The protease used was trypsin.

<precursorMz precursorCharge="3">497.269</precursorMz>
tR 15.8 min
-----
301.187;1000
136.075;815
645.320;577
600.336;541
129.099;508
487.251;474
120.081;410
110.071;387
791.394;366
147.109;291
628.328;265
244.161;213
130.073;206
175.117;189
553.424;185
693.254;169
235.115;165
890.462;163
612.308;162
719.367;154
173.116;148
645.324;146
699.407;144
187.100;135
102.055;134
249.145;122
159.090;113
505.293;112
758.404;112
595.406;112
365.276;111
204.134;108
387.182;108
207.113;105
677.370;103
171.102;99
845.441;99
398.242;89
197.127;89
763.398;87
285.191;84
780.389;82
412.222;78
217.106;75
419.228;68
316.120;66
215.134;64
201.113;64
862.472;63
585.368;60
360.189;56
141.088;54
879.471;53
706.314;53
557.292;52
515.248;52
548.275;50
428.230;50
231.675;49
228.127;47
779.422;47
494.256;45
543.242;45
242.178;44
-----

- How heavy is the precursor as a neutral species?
  1488.785 Da, where the mass equals 3 times (m/z − 1.00728).

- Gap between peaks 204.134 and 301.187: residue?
  Between the peaks lies a gap of 97.053, matching proline (P), for which the residue mass is 97.053.

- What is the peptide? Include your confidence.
  #1 LKADEAYVIGEPGK (99%)

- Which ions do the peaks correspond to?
  y3 301.187, Imm-Y 136.075, y6 600.336, y5 487.251, b7 791.394, b6 628.328, b8 890.462, y7 699.407, Imm-E 102.055, y2 204.134, y8-17 845.441, a7 763.398, y4-18 412.222, y8 862.472, b5 557.292

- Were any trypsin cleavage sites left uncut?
  Yes; the enzyme missed 1, after K2.

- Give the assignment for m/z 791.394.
  m/z 791.394 corresponds to b7, i.e. the first 7 residues (LKADEAY), charge 1+.

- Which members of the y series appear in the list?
  y2, y3, y5, y6, y7 and y8.